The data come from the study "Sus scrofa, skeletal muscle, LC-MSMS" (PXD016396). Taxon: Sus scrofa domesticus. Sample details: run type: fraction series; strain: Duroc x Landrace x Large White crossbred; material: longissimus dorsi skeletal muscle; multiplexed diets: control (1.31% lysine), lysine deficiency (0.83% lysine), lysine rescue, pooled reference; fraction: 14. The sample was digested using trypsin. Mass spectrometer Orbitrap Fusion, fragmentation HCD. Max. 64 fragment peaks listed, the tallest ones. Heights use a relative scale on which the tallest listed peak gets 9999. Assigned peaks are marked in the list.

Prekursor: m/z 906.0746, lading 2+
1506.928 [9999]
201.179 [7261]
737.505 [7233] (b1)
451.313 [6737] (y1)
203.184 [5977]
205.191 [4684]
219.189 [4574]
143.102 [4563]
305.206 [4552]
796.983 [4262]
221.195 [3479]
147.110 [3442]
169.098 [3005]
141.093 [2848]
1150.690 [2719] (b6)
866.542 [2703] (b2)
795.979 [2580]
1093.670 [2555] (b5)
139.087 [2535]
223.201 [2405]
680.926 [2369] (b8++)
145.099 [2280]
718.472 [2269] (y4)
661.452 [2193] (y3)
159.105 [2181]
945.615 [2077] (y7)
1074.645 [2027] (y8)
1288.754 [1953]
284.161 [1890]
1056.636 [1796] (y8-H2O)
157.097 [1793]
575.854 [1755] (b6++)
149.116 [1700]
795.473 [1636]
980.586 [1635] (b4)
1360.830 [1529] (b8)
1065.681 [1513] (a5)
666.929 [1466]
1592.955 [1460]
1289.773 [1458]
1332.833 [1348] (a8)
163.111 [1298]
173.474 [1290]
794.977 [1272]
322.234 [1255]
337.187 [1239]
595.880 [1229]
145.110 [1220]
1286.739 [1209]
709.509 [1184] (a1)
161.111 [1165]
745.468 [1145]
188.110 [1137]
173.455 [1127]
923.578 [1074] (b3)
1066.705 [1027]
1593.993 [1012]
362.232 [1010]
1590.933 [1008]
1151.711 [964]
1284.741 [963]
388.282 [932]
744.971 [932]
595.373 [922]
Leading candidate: (itraq8)-K(itraq8)EGGLGPLK(itraq8)
Match confidence: secure
Chemical formula: C61[13C]21H143N20[15N]3O21
Theoretical neutral mass: 1810.1444 Da
Precursor error: -5.4 ppm
Explained intensity: 29%
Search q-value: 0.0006
Precursor neutral mass: 1810.135 Da